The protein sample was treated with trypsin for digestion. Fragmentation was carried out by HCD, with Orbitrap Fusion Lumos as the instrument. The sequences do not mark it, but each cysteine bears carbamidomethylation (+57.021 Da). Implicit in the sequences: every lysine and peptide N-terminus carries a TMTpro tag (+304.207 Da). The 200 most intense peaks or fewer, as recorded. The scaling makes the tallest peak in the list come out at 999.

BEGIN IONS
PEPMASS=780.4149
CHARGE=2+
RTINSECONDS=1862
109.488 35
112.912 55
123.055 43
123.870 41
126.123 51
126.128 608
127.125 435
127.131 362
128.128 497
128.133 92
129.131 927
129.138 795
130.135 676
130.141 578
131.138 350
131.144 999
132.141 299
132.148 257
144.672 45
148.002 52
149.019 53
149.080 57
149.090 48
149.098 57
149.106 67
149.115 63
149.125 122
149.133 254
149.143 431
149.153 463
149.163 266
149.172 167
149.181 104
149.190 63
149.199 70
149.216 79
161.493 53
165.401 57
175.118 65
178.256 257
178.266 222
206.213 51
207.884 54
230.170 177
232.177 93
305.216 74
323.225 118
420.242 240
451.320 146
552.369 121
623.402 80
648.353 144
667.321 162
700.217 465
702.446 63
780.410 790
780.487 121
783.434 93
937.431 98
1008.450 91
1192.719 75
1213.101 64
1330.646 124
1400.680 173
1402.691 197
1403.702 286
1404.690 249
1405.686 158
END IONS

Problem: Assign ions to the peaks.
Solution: 451.320: y1, 552.369: y2, 623.402: y3, 783.434: y4, 420.242: b1, 648.353: b3, 937.431: b5, 1008.450: b6, 780.410: prec 2+, 305.216: whole tag, 126.123: reporter ion, 126.128: reporter ion, 127.125: reporter ion, 127.131: reporter ion, 128.128: reporter ion, 128.133: reporter ion, 129.131: reporter ion, 129.138: reporter ion, 130.135: reporter ion, 130.141: reporter ion, 131.138: reporter ion, 131.144: reporter ion, 132.141: reporter ion, 132.148: reporter ion

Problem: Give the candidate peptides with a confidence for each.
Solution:
1. DLDECATK (99%)

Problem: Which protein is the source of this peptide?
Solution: Fibrillin-1 (Fbn1, Q61554), residues 2487 to 2494.

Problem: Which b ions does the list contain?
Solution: b1, b3, b5 and b6.